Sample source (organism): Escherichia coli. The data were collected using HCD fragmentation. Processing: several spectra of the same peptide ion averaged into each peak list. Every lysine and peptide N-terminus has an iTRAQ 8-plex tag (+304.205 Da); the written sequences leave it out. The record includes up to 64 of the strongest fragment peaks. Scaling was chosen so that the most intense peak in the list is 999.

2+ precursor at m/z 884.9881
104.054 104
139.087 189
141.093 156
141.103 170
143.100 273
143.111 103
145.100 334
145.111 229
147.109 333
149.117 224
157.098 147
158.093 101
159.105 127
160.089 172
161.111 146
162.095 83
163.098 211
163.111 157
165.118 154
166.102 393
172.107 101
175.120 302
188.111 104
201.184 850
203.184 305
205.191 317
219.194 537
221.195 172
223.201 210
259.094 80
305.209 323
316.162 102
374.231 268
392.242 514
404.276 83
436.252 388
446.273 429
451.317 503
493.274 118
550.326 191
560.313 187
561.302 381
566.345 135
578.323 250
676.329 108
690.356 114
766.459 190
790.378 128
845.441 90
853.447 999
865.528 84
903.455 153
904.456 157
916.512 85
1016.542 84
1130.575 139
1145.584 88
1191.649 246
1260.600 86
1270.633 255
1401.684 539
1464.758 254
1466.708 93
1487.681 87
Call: SWPDNVSLDK 99%
PTMs: only the fixed ones
Calculated monoisotopic mass: 1767.9617 Da
Explained intensity: 18%
Bond coverage: 6 of 9
Protein: Catalase-peroxidase (katG, P13029)
Residues: 132-141
Order not shown by the fragments: P3-N5, S7-L8
Fragment assignments: 305.209 = intact tag, 392.242 = b1+, 451.317 = y1+, 550.326 = a2+, 560.313 = b2-H2O+, 566.345 = y2+, 578.323 = b2+, 766.459 = y4+, 865.528 = y5+, 1191.649 = y8+